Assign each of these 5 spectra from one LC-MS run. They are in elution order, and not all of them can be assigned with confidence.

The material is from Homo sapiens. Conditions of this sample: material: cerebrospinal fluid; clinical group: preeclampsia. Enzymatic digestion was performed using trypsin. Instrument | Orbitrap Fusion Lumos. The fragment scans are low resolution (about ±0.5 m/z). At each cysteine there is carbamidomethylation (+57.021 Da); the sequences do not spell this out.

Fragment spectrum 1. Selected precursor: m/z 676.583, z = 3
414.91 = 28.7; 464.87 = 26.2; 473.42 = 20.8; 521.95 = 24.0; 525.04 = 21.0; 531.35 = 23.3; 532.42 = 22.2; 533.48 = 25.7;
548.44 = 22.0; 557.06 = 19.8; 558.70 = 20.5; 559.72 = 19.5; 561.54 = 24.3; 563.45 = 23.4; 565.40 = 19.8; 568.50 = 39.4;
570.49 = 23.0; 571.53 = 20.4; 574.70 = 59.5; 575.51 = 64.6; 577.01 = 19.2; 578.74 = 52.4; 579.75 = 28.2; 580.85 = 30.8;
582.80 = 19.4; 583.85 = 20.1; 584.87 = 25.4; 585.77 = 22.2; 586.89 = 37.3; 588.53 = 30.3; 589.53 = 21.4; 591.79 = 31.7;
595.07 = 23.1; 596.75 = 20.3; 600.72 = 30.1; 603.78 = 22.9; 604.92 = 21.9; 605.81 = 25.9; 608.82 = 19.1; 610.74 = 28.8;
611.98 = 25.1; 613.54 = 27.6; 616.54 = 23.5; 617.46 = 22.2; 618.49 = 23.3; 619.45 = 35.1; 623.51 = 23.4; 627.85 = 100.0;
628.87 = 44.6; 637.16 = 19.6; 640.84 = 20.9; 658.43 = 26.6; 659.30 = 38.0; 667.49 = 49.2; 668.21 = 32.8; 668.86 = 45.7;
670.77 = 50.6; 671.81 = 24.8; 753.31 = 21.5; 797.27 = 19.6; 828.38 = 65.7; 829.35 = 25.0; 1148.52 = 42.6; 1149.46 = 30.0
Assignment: CDCSHADGCHPTTGHCR
Probability correct: 90%
Other candidates: none
Explained intensity: 16% | Order not shown by the fragments: D2-S4, H5-D7, C9-H10, P11-R17
Peak labels:
414.91 = 28.7 <y7++ or b7-H2O++>; 464.87 = 26.2 <unassigned>; 473.42 = 20.8 <unassigned>; 521.95 = 24.0 <unassigned>; 525.04 = 21.0 <unassigned>; 531.35 = 23.3 <unassigned>; 532.42 = 22.2 <unassigned>; 533.48 = 25.7 <unassigned>;
548.44 = 22.0 <unassigned>; 557.06 = 19.8 <unassigned>; 558.70 = 20.5 <unassigned>; 559.72 = 19.5 <unassigned>; 561.54 = 24.3 <unassigned>; 563.45 = 23.4 <y9++>; 565.40 = 19.8 <unassigned>; 568.50 = 39.4 <unassigned>;
570.49 = 23.0 <unassigned>; 571.53 = 20.4 <unassigned>; 574.70 = 59.5 <unassigned>; 575.51 = 64.6 <unassigned>; 577.01 = 19.2 <unassigned>; 578.74 = 52.4 <unassigned>; 579.75 = 28.2 <unassigned>; 580.85 = 30.8 <unassigned>;
582.80 = 19.4 <unassigned>; 583.85 = 20.1 <unassigned>; 584.87 = 25.4 <unassigned>; 585.77 = 22.2 <unassigned>; 586.89 = 37.3 <unassigned>; 588.53 = 30.3 <unassigned>; 589.53 = 21.4 <unassigned>; 591.79 = 31.7 <y10++>;
595.07 = 23.1 <unassigned>; 596.75 = 20.3 <unassigned>; 600.72 = 30.1 <b10++>; 603.78 = 22.9 <unassigned>; 604.92 = 21.9 <unassigned>; 605.81 = 25.9 <unassigned>; 608.82 = 19.1 <unassigned>; 610.74 = 28.8 <unassigned>;
611.98 = 25.1 <unassigned>; 613.54 = 27.6 <unassigned>; 616.54 = 23.5 <unassigned>; 617.46 = 22.2 <unassigned>; 618.49 = 23.3 <unassigned>; 619.45 = 35.1 <unassigned>; 623.51 = 23.4 <y16+++>; 627.85 = 100.0 <unassigned>;
628.87 = 44.6 <unassigned>; 637.16 = 19.6 <unassigned>; 640.84 = 20.9 <unassigned>; 658.43 = 26.6 <unassigned>; 659.30 = 38.0 <unassigned>; 667.49 = 49.2 <unassigned>; 668.21 = 32.8 <unassigned>; 668.86 = 45.7 <unassigned>;
670.77 = 50.6 <prec-H2O+++>; 671.81 = 24.8 <unassigned>; 753.31 = 21.5 <y13++>; 797.27 = 19.6 <unassigned>; 828.38 = 65.7 <y7>; 829.35 = 25.0 <y7 isotope>; 1148.52 = 42.6 <unassigned>; 1149.46 = 30.0 <unassigned>

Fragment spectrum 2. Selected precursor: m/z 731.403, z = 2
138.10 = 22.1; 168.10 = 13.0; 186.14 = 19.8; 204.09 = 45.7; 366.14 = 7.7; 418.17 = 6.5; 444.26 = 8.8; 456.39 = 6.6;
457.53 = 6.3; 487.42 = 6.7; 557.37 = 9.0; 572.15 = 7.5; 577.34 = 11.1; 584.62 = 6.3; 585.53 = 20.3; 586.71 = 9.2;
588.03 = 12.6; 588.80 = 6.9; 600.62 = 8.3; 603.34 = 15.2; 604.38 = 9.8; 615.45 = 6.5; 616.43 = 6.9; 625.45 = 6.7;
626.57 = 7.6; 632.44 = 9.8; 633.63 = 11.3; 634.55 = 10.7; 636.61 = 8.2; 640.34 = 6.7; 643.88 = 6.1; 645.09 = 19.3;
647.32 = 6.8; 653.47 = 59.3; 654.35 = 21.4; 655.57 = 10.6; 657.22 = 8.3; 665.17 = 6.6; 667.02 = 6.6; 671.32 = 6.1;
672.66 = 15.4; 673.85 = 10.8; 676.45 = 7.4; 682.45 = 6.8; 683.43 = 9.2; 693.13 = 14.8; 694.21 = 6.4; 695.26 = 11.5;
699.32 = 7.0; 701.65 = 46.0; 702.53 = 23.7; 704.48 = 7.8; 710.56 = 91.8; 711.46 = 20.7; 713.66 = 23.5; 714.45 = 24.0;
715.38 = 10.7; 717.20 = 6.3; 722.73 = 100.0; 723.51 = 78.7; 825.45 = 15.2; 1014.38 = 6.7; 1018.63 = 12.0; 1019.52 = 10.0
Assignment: MRRPPGGGRPQPR
Probability correct: 98%
Other candidates: none
Explained intensity: 32% | Order not shown by the fragments: M1-R2, P4-G6, R9-R13
Peak labels:
138.10 = 22.1 <unassigned>; 168.10 = 13.0 <unassigned>; 186.14 = 19.8 <unassigned>; 204.09 = 45.7 <unassigned>; 366.14 = 7.7 <unassigned>; 418.17 = 6.5 <unassigned>; 444.26 = 8.8 <b3>; 456.39 = 6.6 <unassigned>;
457.53 = 6.3 <unassigned>; 487.42 = 6.7 <unassigned>; 557.37 = 9.0 <unassigned>; 572.15 = 7.5 <unassigned>; 577.34 = 11.1 <unassigned>; 584.62 = 6.3 <unassigned>; 585.53 = 20.3 <unassigned>; 586.71 = 9.2 <unassigned>;
588.03 = 12.6 <y11++>; 588.80 = 6.9 <unassigned>; 600.62 = 8.3 <unassigned>; 603.34 = 15.2 <unassigned>; 604.38 = 9.8 <unassigned>; 615.45 = 6.5 <unassigned>; 616.43 = 6.9 <unassigned>; 625.45 = 6.7 <unassigned>;
626.57 = 7.6 <unassigned>; 632.44 = 9.8 <unassigned>; 633.63 = 11.3 <unassigned>; 634.55 = 10.7 <unassigned>; 636.61 = 8.2 <unassigned>; 640.34 = 6.7 <unassigned>; 643.88 = 6.1 <unassigned>; 645.09 = 19.3 <unassigned>;
647.32 = 6.8 <unassigned>; 653.47 = 59.3 <y5>; 654.35 = 21.4 <y5 isotope>; 655.57 = 10.6 <unassigned>; 657.22 = 8.3 <unassigned>; 665.17 = 6.6 <unassigned>; 667.02 = 6.6 <unassigned>; 671.32 = 6.1 <unassigned>;
672.66 = 15.4 <unassigned>; 673.85 = 10.8 <unassigned>; 676.45 = 7.4 <unassigned>; 682.45 = 6.8 <unassigned>; 683.43 = 9.2 <unassigned>; 693.13 = 14.8 <unassigned>; 694.21 = 6.4 <unassigned>; 695.26 = 11.5 <b6>;
699.32 = 7.0 <unassigned>; 701.65 = 46.0 <unassigned>; 702.53 = 23.7 <unassigned>; 704.48 = 7.8 <unassigned>; 710.56 = 91.8 <y6>; 711.46 = 20.7 <y6 isotope>; 713.66 = 23.5 <unassigned>; 714.45 = 24.0 <unassigned>;
715.38 = 10.7 <unassigned>; 717.20 = 6.3 <unassigned>; 722.73 = 100.0 <prec-H2O++>; 723.51 = 78.7 <unassigned>; 825.45 = 15.2 <unassigned>; 1014.38 = 6.7 <unassigned>; 1018.63 = 12.0 <y10>; 1019.52 = 10.0 <unassigned>

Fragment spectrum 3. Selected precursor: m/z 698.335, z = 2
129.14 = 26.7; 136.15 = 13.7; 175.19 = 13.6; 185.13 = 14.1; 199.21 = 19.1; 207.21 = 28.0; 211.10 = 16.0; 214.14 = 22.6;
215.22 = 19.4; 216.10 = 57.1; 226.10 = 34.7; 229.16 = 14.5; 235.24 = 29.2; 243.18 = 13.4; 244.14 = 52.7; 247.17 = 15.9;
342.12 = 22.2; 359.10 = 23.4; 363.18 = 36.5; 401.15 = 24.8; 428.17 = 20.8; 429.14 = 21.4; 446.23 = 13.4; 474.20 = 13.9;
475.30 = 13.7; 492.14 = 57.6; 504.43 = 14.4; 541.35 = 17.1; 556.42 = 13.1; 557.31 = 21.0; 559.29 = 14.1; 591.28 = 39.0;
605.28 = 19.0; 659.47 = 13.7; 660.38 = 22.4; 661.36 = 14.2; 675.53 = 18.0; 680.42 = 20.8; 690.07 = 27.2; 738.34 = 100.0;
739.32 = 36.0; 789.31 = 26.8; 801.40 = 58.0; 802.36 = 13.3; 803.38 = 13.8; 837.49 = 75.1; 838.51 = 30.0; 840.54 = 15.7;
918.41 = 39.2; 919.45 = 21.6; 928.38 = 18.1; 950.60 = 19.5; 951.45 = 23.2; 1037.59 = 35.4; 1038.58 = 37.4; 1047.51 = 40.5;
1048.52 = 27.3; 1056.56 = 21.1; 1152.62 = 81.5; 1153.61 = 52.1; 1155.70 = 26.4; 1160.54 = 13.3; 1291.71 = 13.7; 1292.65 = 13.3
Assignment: not identified

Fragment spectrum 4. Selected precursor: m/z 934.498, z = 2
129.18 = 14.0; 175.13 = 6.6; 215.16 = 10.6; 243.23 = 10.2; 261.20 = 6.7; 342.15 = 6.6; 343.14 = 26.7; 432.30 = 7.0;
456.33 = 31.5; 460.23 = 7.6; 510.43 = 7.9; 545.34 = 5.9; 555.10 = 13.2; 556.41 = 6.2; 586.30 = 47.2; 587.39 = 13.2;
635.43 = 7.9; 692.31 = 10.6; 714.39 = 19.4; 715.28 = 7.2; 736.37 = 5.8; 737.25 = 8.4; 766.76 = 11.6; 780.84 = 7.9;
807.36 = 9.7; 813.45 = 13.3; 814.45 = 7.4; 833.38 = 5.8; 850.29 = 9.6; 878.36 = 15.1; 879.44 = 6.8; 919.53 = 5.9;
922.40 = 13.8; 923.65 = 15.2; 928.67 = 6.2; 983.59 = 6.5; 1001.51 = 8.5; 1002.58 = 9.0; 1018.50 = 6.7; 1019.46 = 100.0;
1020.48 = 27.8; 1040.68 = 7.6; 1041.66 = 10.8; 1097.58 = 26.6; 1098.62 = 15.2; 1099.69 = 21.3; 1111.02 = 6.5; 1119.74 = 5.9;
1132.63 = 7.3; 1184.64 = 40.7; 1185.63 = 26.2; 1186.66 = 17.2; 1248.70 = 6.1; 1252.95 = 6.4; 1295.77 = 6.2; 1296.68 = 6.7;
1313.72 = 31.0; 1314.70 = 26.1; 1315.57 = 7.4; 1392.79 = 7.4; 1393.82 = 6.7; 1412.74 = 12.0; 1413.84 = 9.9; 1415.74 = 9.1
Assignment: TIELGGKGYAPPPSDPLR
Probability correct: 60%
Other candidates: none
Peak labels:
129.18 = 14.0 <unassigned>; 175.13 = 6.6 <y1>; 215.16 = 10.6 <b2>; 243.23 = 10.2 <unassigned>; 261.20 = 6.7 <unassigned>; 342.15 = 6.6 <unassigned>; 343.14 = 26.7 <unassigned>; 432.30 = 7.0 <unassigned>;
456.33 = 31.5 <unassigned>; 460.23 = 7.6 <unassigned>; 510.43 = 7.9 <unassigned>; 545.34 = 5.9 <unassigned>; 555.10 = 13.2 <unassigned>; 556.41 = 6.2 <unassigned>; 586.30 = 47.2 <unassigned>; 587.39 = 13.2 <unassigned>;
635.43 = 7.9 <unassigned>; 692.31 = 10.6 <unassigned>; 714.39 = 19.4 <unassigned>; 715.28 = 7.2 <unassigned>; 736.37 = 5.8 <unassigned>; 737.25 = 8.4 <unassigned>; 766.76 = 11.6 <unassigned>; 780.84 = 7.9 <unassigned>;
807.36 = 9.7 <unassigned>; 813.45 = 13.3 <unassigned>; 814.45 = 7.4 <unassigned>; 833.38 = 5.8 <unassigned>; 850.29 = 9.6 <unassigned>; 878.36 = 15.1 <y8>; 879.44 = 6.8 <y8 isotope>; 919.53 = 5.9 <b9>;
922.40 = 13.8 <unassigned>; 923.65 = 15.2 <unassigned>; 928.67 = 6.2 <unassigned>; 983.59 = 6.5 <unassigned>; 1001.51 = 8.5 <unassigned>; 1002.58 = 9.0 <unassigned>; 1018.50 = 6.7 <unassigned>; 1019.46 = 100.0 <unassigned>;
1020.48 = 27.8 <unassigned>; 1040.68 = 7.6 <unassigned>; 1041.66 = 10.8 <unassigned>; 1097.58 = 26.6 <unassigned>; 1098.62 = 15.2 <unassigned>; 1099.69 = 21.3 <unassigned>; 1111.02 = 6.5 <unassigned>; 1119.74 = 5.9 <unassigned>;
1132.63 = 7.3 <unassigned>; 1184.64 = 40.7 <b12>; 1185.63 = 26.2 <b12 isotope>; 1186.66 = 17.2 <unassigned>; 1248.70 = 6.1 <unassigned>; 1252.95 = 6.4 <unassigned>; 1295.77 = 6.2 <unassigned>; 1296.68 = 6.7 <unassigned>;
1313.72 = 31.0 <unassigned>; 1314.70 = 26.1 <unassigned>; 1315.57 = 7.4 <unassigned>; 1392.79 = 7.4 <unassigned>; 1393.82 = 6.7 <unassigned>; 1412.74 = 12.0 <unassigned>; 1413.84 = 9.9 <unassigned>; 1415.74 = 9.1 <unassigned>

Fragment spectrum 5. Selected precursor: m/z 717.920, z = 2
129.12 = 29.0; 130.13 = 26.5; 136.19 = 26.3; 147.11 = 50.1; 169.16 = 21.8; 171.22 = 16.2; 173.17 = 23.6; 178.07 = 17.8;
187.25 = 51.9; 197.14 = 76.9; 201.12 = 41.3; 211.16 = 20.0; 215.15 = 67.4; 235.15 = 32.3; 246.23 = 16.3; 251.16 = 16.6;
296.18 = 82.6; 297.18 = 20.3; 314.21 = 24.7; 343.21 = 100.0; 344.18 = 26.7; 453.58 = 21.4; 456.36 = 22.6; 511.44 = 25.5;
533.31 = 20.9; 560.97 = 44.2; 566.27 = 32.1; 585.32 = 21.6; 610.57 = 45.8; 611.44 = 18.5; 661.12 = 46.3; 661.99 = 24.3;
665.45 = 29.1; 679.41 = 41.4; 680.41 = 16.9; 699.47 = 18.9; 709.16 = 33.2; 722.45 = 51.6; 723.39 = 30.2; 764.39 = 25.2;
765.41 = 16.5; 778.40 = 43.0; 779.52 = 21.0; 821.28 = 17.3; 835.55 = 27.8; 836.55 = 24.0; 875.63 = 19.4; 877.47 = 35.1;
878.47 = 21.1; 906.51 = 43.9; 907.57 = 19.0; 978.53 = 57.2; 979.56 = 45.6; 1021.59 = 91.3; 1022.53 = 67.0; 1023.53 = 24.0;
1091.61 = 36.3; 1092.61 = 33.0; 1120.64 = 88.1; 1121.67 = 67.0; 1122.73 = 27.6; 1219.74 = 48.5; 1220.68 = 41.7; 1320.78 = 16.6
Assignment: DVVASLVSTRFIK
Probability correct: 65%
Other candidates: none
Peak labels:
129.12 = 29.0 <y1-H2O>; 130.13 = 26.5 <unassigned>; 136.19 = 26.3 <unassigned>; 147.11 = 50.1 <y1>; 169.16 = 21.8 <unassigned>; 171.22 = 16.2 <unassigned>; 173.17 = 23.6 <unassigned>; 178.07 = 17.8 <unassigned>;
187.25 = 51.9 <a2>; 197.14 = 76.9 <b2-H2O>; 201.12 = 41.3 <unassigned>; 211.16 = 20.0 <unassigned>; 215.15 = 67.4 <b2>; 235.15 = 32.3 <unassigned>; 246.23 = 16.3 <unassigned>; 251.16 = 16.6 <unassigned>;
296.18 = 82.6 <b3-H2O>; 297.18 = 20.3 <unassigned>; 314.21 = 24.7 <b3>; 343.21 = 100.0 <unassigned>; 344.18 = 26.7 <unassigned>; 453.58 = 21.4 <unassigned>; 456.36 = 22.6 <unassigned>; 511.44 = 25.5 <unassigned>;
533.31 = 20.9 <unassigned>; 560.97 = 44.2 <unassigned>; 566.27 = 32.1 <unassigned>; 585.32 = 21.6 <b6>; 610.57 = 45.8 <unassigned>; 611.44 = 18.5 <unassigned>; 661.12 = 46.3 <unassigned>; 661.99 = 24.3 <unassigned>;
665.45 = 29.1 <unassigned>; 679.41 = 41.4 <unassigned>; 680.41 = 16.9 <unassigned>; 699.47 = 18.9 <unassigned>; 709.16 = 33.2 <prec-H2O++>; 722.45 = 51.6 <unassigned>; 723.39 = 30.2 <unassigned>; 764.39 = 25.2 <unassigned>;
765.41 = 16.5 <unassigned>; 778.40 = 43.0 <unassigned>; 779.52 = 21.0 <unassigned>; 821.28 = 17.3 <unassigned>; 835.55 = 27.8 <unassigned>; 836.55 = 24.0 <unassigned>; 875.63 = 19.4 <unassigned>; 877.47 = 35.1 <unassigned>;
878.47 = 21.1 <unassigned>; 906.51 = 43.9 <unassigned>; 907.57 = 19.0 <unassigned>; 978.53 = 57.2 <unassigned>; 979.56 = 45.6 <unassigned>; 1021.59 = 91.3 <unassigned>; 1022.53 = 67.0 <unassigned>; 1023.53 = 24.0 <unassigned>;
1091.61 = 36.3 <unassigned>; 1092.61 = 33.0 <unassigned>; 1120.64 = 88.1 <unassigned>; 1121.67 = 67.0 <y10>; 1122.73 = 27.6 <y10 isotope>; 1219.74 = 48.5 <unassigned>; 1220.68 = 41.7 <unassigned>; 1320.78 = 16.6 <unassigned>